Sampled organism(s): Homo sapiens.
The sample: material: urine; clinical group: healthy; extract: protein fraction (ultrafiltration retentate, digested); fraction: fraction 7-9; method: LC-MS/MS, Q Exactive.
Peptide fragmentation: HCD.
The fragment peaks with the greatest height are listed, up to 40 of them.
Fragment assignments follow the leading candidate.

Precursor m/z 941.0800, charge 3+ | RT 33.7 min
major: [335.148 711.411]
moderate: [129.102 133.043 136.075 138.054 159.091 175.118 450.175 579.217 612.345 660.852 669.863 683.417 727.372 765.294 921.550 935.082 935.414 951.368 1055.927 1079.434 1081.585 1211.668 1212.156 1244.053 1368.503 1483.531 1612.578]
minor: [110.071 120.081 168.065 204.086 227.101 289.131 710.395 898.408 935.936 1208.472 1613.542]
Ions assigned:
y(1) +R: 175.118
y(2) +C[Carbamidomethyl]: 335.148
y(3) +D: 450.175
y(4) +E: 579.217
y(5) +W: 765.294
y(6) +W: 951.368
y(7) +Q: 1079.434
y(8) +E: 1208.472
y(9) +C[Carbamidomethyl]: 1368.503
y(10) +D: 1483.531
y(11) +E: 1612.578
y(15)++: 1055.927
b(5): 612.345
b(6) +V: 711.411
b(8) +PL: 921.550
b(9) +C[Carbamidomethyl]: 1081.585
b(11)++ +KE: 669.863
b(12)++ +D: 727.372
b(15)++ +C[Carbamidomethyl]EQ: 935.936
b(19)++: 1244.053
b(11)-H2O++: 660.852
a(6): 683.417
precursor-H2O+++: 935.082
precursor-NH3+++: 935.414
int(C[Carbamidomethyl]K): 289.131
imm C(cam): 133.043
imm W: 159.091
Matches:
1. ERVLNVPLC[Carbamidomethyl]KEDC[Carbamidomethyl]EQWWEDC[Carbamidomethyl]R: high
Modified residues: carbamidomethylation on C9, carbamidomethylation on C13 and carbamidomethylation on C20; Chemical formula: C119H181N35O39S3; Error: -8.4 ppm; Bonds covered: 15 of 20; Protein match: Folate receptor alpha (FOLR1, P15328); Protein positions: 127-147; Species: Homo sapiens; Measured neutral mass: 2820.218 Da; Residues whose order the peaks leave open: E1-N5, P7-L8